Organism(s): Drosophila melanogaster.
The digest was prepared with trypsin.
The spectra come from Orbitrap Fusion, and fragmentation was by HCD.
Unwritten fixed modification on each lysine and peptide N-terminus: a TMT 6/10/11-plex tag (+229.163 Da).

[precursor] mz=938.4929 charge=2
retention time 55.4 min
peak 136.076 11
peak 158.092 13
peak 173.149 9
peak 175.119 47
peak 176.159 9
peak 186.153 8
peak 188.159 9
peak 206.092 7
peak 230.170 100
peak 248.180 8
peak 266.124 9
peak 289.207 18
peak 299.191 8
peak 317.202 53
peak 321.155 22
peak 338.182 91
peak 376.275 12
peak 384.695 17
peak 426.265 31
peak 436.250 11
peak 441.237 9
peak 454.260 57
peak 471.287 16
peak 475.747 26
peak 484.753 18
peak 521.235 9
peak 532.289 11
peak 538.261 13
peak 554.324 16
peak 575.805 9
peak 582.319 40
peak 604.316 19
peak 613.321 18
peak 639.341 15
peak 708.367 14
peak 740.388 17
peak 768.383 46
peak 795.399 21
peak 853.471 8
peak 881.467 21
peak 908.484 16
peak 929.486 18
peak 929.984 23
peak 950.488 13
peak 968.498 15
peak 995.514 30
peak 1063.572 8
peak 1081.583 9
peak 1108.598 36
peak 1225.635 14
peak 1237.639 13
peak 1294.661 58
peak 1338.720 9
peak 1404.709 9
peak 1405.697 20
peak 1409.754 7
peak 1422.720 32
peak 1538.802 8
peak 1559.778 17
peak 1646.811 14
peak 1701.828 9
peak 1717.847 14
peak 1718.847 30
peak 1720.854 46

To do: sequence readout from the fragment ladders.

The 2+ precursor ion, m/z 938.4929, has neutral mass 1874.971 Da.

y series, C-terminal end first, starting from the mass of water plus a proton (19.018):
y1 175.119: +156.101 = R
y2 338.182: +163.063 = Y
y4 538.261: +200.079 = a gap that fits A + E, or C + P (order open)
y6 708.367: +170.106 = a gap that fits A + V, or G + L/I (order open)
y7 795.399: +87.032 = S
y8 908.484: +113.085 = L/I
y9 995.514: +87.030 = S
y10 1108.598: +113.084 = L/I
y11 1237.639: +129.041 = E
y12 1294.661: +57.022 = G
y13 1422.720: +128.059 = Q
y14 1559.778: +137.058 = H
Going from the last y ion to the whole peptide (MH+): 316.20 = S with the terminal +229.16

b series | from N-terminus | start H+ (1.007):
b1 317.202: +316.195 = S with the terminal +229.16
b2 454.260: +137.058 = H
b3 582.319: +128.059 = Q
b4 639.341: +57.022 = G
b5 768.383: +129.042 = E
b6 881.467: +113.084 = L/I
b7 968.498: +87.031 = S
b8 1081.583: +113.085 = L/I
b10 1225.635: +144.052 = a gap that fits G + S (order open)
b11 1338.720: +113.085 = L/I
b12 1409.754: +71.034 = A
b13 1538.802: +129.048 = E
Between the last b ion and the whole peptide (MH+ - H2O): 319.17 = a gap that fits R + Y (order open)

Given the precursor mass, the b ion at 1225.635 and the y ion at 708.367 break bonds that are 57.02 apart: G

The peptide comes out as SHQGELSLSGIAEYR, calculated mass 1874.969 Da. The masses do not tell L from I, so that choice is not read from the ladders.

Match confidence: 99%
What each peak is: imm(Y) at 136.076, y1-NH3 at 158.092, y1 at 175.119, cleaved tag at 230.170, internal HQ at 266.124, a1 at 289.207, b1 at 317.202, y2-NH3 at 321.155, y2 at 338.182, a2 at 426.265, b2-H2O at 436.250, b2 at 454.260, b7-H2O(2+) at 475.747, b7(2+) at 484.753, y4-NH3 at 521.235, b8-H2O(2+) at 532.289, y4 at 538.261, a3 at 554.324, b9-H2O(2+) at 575.805, b3 at 582.319, b10-H2O(2+) at 604.316, b10(2+) at 613.321, b4 at 639.341, y6 at 708.367, a5 at 740.388, b5 at 768.383, y7 at 795.399, a6 at 853.471, b6 at 881.467, y8 at 908.484, parent-H2O(2+) at 929.486, parent-NH3(2+) at 929.984, b7-H2O at 950.488, b7 at 968.498, y9 at 995.514, b8-H2O at 1063.572, b8 at 1081.583, y10 at 1108.598, b10 at 1225.635, y11 at 1237.639, y12 at 1294.661, b11 at 1338.720, y13-H2O at 1404.709, y13-NH3 at 1405.697, b12 at 1409.754, y13 at 1422.720, b13 at 1538.802, y14 at 1559.778